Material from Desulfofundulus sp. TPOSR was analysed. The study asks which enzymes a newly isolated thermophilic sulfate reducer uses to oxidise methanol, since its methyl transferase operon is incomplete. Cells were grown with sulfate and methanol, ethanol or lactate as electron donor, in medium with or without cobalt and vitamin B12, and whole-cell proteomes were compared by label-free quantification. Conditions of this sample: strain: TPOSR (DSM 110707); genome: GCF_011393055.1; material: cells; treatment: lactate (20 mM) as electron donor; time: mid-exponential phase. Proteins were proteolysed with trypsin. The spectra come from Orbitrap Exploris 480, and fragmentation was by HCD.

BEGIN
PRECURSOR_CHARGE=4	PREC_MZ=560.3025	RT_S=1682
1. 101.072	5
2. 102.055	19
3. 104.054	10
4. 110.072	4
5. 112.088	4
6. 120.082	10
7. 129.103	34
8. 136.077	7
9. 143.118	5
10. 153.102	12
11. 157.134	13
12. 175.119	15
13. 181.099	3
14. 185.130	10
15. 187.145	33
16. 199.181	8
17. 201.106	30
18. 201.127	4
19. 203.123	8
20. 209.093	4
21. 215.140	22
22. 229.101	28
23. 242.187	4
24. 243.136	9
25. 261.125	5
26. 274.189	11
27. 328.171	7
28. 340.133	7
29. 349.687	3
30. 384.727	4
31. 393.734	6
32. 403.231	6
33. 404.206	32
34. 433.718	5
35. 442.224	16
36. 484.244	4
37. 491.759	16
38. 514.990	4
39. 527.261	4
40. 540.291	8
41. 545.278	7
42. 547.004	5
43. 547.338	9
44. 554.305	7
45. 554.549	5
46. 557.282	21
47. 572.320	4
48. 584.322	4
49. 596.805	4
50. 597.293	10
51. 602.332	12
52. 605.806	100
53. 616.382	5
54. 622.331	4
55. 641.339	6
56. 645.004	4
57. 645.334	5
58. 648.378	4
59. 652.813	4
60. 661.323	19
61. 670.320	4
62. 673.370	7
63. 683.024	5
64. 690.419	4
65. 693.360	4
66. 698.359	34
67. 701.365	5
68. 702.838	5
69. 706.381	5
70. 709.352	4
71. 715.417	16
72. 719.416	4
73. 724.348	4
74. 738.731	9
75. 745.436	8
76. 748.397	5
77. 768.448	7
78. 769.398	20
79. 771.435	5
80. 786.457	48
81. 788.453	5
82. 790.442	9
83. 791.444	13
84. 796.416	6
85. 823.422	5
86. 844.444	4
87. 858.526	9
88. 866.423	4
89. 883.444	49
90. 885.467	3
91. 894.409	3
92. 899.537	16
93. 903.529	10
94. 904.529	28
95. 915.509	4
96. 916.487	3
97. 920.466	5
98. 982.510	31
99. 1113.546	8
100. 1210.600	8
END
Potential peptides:
1. LKAGMTLAIEPMVNAGTHEVR: confident, 99%
Mods: none
Formula: C96H164N28O29S2
Calculated mass: 2237.1660 Da
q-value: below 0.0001
Protein: Methionine aminopeptidase (map, A0A1M6G9T3)
Residues: 192-212
Measured neutral mass: 2237.181 Da
Residues the ladder does not order: L1-K2, A3-T6
Ion assignments: imm. E (102.055), imm. M (104.054), imm. H (110.072), imm. R-NH3 (112.088), int LA-CO (157.134), y1 (175.119), int LA (185.130), int TL-CO (187.145), int PM-CO (201.106), int TL (215.140), int PM (229.101), b2 (242.187), int IE (243.136), y2 (274.189), y9^3 (328.171), y6^2 (349.687), b8-H2O^2 (384.727), b8^2 (393.734), y3 (403.231), y11^3 (404.206), y8^2 (442.224), y9^2 (491.759), y4 (540.291), y10^2 (557.282), b6-H2O (584.322), y11-H2O^2 (596.805), y11-NH3^2 (597.293), b6 (602.332), y11^2 (605.806), y5 (641.339), y12-H2O^2 (661.323), y12^2 (670.320), y6 (698.359), b7 (715.417), b8-H2O (768.448), y7 (769.398), b8 (786.457), y8-NH3 (866.423), y8 (883.444), b9 (899.537), y9 (982.510), y10 (1113.546), y11 (1210.600)